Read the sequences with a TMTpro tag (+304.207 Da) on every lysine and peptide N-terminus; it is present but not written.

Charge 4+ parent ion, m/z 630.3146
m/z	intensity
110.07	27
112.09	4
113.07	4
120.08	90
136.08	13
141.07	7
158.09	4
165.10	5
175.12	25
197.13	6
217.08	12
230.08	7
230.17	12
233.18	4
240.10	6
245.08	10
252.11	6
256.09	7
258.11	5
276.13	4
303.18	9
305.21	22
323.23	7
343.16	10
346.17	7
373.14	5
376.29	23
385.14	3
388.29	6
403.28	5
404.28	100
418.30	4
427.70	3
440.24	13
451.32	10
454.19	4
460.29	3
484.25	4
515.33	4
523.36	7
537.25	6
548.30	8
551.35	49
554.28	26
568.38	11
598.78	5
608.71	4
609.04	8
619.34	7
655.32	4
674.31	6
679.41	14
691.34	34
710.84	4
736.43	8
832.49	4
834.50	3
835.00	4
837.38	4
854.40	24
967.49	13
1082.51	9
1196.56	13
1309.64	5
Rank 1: VFQGTDEQLNDLYHNHQR (99%)
Modifications: only the fixed ones; Formula: C103[13C]7H165N31[15N]2O35; Calculated mass: 2517.2321 Da; Share of listed intensity explained: 82%; Bond coverage: 14 of 17; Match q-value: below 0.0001; Precursor neutral mass: 2517.229 Da; Order not fixed by the main ion series: T5-Q8
Ion assignments: 110.07 (imm(H)), 112.09 (imm(R-NH3)), 120.08 (imm(F)), 136.08 (imm(Y)), 158.09 (y1-NH3), 175.12 (y1), 217.08 (internal TD), 230.08 (internal ND), 240.10 (internal EQ-H2O), 245.08 (internal DE), 252.11 (internal HN), 258.11 (internal EQ), 276.13 (internal FQ), 303.18 (y2), 305.21 (cleaved tag), 343.16 (internal LND), 346.17 (y5++), 373.14 (internal DEQ), 376.29 (a1), 404.28 (b1), 427.70 (y6++), 440.24 (y3), 484.25 (y7++), 523.36 (a2), 537.25 (y4-NH3), 551.35 (b2), 554.28 (y4), 598.78 (y9++), 655.32 (y10++), 674.31 (y5-NH3), 679.41 (b3), 691.34 (y5), 710.84 (y11-NH3++), 736.43 (b4), 837.38 (y6-NH3), 854.40 (y6), 967.49 (y7), 1082.51 (y8), 1196.56 (y9), 1309.64 (y10)

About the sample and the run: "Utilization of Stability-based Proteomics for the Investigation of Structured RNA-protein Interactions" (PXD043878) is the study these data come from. Material from Homo sapiens was analysed. The sample: strain: LNCaP; material: nuclear lysate. Peptides were produced with trypsin as the protease. The mass spectrometer used was Orbitrap Exploris 480, with HCD as the fragmentation method.